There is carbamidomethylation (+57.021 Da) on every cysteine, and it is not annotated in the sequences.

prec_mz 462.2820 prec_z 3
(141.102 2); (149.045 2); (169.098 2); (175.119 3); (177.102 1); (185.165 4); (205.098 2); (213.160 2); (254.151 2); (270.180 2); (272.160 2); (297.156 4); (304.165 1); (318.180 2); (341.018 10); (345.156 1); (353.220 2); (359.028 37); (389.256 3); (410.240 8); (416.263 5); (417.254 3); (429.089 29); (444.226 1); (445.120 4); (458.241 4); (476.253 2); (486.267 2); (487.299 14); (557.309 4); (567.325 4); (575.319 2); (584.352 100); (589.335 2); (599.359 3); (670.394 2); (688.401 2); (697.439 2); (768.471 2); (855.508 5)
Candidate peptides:
- LVGFISAIPAQLR	almost certain, 99%
Elemental formula: C65H109N17O16; Explained intensity: 64%; Backbone bonds with an ion: 10 of 12; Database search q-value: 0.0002; Protein: Glycylpeptide N-tetradecanoyltransferase (LOC118279516, A0A2H1WVX7); Taxon: Spodoptera frugiperda
Matched peaks:
(141.102 2) = int PA-CO; (149.045 2) = ?; (169.098 2) = int PA; (175.119 3) = y1; (177.102 1) = int GF-CO; (185.165 4) = a2; (205.098 2) = int GF; (213.160 2) = b2; (254.151 2) = int ISA-H2O; (270.180 2) = b3; (272.160 2) = int ISA; (297.156 4) = int PAQ; (304.165 1) = int VGF; (318.180 2) = int GFI; (341.018 10) = ?; (345.156 1) = ?; (353.220 2) = int AIPA; (359.028 37) = ?; (389.256 3) = a4; (410.240 8) = int IPAQ; (416.263 5) = y3; (417.254 3) = b4; (429.089 29) = ?; (444.226 1) = ?; (445.120 4) = ?; (458.241 4) = ?; (476.253 2) = ?; (486.267 2) = ?; (487.299 14) = y4; (557.309 4) = ?; (567.325 4) = y5-NH3; (575.319 2) = ?; (584.352 100) = y5; (589.335 2) = ?; (599.359 3) = b6-H2O; (670.394 2) = b7-H2O; (688.401 2) = b7; (697.439 2) = y6; (768.471 2) = y7; (855.508 5) = y8

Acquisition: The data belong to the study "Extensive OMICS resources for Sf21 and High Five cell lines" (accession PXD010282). The study covers Spodoptera frugiperda and Trichoplusia ni. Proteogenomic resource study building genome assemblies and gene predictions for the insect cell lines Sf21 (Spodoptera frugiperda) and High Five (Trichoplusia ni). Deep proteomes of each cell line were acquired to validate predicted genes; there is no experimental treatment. Experimental condition: strain: High Five; material: cells; extract: tryptic peptides, high pH reversed-phase prefractionated; method: MaxQuant Andromeda peak list, HCD FTMS. The protein sample was treated with trypsin for digestion. Fragment peaks have been charge-reduced to 1+ wherever their charge could be determined.